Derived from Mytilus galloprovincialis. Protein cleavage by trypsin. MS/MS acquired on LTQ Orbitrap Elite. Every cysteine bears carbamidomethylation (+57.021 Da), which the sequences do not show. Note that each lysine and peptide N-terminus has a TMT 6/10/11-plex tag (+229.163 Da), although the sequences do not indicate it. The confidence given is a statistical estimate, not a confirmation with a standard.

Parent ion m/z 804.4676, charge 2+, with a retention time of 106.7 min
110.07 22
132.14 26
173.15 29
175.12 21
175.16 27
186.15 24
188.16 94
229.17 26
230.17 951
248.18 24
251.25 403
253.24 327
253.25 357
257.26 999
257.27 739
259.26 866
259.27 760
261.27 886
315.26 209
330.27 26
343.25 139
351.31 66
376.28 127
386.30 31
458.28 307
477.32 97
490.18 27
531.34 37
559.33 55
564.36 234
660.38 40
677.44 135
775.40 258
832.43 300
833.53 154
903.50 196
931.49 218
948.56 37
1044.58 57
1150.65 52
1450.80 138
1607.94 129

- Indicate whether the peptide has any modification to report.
  No, none to report.

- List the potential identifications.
  IDTTDGVISTK
Assignment confidence: very high, 99%
Alternative assignments: -

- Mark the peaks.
  y1 at 376.28; y2 at 477.32; y3 at 564.36; y4 at 677.44; y6 at 833.53; y7 at 948.56; y9 at 1150.65; b1 at 343.25; b2 at 458.28; b3 at 559.33; b4 at 660.38; b5 at 775.40; b6 at 832.43; b7 at 931.49; b8 at 1044.58; a1 at 315.26; a3 at 531.34; a7 at 903.50; prec at 1607.94; tag ion at 230.17